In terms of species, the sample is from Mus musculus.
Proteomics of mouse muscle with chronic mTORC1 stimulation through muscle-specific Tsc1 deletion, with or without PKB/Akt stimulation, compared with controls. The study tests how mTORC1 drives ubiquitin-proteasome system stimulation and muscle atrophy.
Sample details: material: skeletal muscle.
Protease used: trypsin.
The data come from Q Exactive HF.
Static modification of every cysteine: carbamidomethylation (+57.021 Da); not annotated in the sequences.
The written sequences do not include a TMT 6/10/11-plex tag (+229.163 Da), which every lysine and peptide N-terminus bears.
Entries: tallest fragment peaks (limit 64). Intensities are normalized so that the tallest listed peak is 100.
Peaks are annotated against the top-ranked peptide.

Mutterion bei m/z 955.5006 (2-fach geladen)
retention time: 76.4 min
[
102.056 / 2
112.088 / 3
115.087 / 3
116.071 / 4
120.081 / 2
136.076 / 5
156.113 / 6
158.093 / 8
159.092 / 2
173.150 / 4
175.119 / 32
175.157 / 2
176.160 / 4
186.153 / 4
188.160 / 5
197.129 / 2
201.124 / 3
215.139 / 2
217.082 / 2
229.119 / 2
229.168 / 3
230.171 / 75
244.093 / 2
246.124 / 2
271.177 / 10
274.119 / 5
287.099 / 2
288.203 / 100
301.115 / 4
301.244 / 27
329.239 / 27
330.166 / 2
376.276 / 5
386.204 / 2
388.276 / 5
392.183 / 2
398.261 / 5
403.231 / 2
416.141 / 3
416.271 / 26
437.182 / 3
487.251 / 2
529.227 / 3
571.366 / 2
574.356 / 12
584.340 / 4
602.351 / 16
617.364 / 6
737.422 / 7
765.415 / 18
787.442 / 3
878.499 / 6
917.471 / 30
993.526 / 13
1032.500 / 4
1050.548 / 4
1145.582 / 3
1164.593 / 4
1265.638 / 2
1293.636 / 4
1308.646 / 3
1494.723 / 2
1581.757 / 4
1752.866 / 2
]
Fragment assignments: {"y2": 288.203, "whole tag": 230.171, "y1": 175.119, "y8": 917.471, "a1": 301.244, "b1": 329.239, "b2": 416.271, "b4": 765.415, "b3": 602.351, "b6": 993.526, "a3": 574.356, "y2-NH3": 271.177, "y1-NH3": 158.093, "a4": 737.422, "b5": 878.499, "y5": 617.364, "internal SW": 274.119, "a2": 388.276, "b2-H2O": 398.261, "imm. Y": 136.076, "y13": 1581.757, "b3-H2O": 584.340, "internal GNE": 301.115, "y9": 1032.500, "b8": 1164.593, "b9": 1293.636, "b7": 1050.548, "y11": 1308.646, "y10": 1145.582, "imm. R-NH3": 112.088, "internal SWY": 437.182, "internal DGNE": 416.141, "internal LD-CO": 201.124, "internal NE": 244.093, "y3-NH3": 386.204, "internal LD": 229.119, "y3": 403.231, "internal TD": 217.082, "internal DGN": 287.099, "internal SW-CO": 246.124, "imm. W": 159.092, "y4-NH3": 487.251, "internal IT": 215.139, "imm. E": 102.056, "internal ITD": 330.166, "y12": 1494.723, "a9": 1265.638, "internal IT-H2O": 197.129, "internal YLD": 392.183}
Possible peptides:
#1 VSWYLDGNEITDLR: high, 99%
PTMs: only the fixed ones; Elemental formula: C83[13C]4H133N20[15N]O27; Calculated monoisotopic mass: 1908.9784 Da; Precursor error: +4.3 ppm; Bond coverage: 12 of 13; Neutral mass: 1908.987 Da